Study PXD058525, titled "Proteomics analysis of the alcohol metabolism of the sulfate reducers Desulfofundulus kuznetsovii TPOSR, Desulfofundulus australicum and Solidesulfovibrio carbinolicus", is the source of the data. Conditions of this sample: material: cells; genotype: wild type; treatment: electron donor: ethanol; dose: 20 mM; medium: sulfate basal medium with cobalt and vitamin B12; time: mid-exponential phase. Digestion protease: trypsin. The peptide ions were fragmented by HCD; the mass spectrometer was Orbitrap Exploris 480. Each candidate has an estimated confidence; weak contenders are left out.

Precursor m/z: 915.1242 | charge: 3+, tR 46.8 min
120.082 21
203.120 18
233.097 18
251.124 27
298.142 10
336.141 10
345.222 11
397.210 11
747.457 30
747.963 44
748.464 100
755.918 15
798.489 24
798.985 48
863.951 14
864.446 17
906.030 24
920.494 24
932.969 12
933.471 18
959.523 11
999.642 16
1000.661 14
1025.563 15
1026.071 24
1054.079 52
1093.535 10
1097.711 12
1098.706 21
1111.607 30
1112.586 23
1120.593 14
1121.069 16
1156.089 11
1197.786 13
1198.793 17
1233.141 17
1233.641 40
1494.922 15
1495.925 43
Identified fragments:
* 755.918 = y14++
* 863.951 = y16++
* 920.494 = y17++
* 1025.563 = y19++
* 1054.079 = y20++
* 1233.141 = y23++
* 336.141 = b3
* 251.124 = a2
* 120.082 = Imm-F
* 864.446 = y16++ 13C
* 1026.071 = y19++ 13C
* 1233.641 = y23++ 13C
Peptide: FMGWDGPILTDSGGFQVFSLSGLRR
Conf.: 0.90
Other candidates: none found
Mass error: -2.9 ppm
Matched intensity: 30%
Cleavages seen: 7 of 24
From protein: Queuine tRNA-ribosyltransferase (tgt, A0A4P6HKG4)
Residues: 83-107
Residues whose order the peaks leave open: F1-M2, W4-D5, P7-I8, T10-D11, S12-R25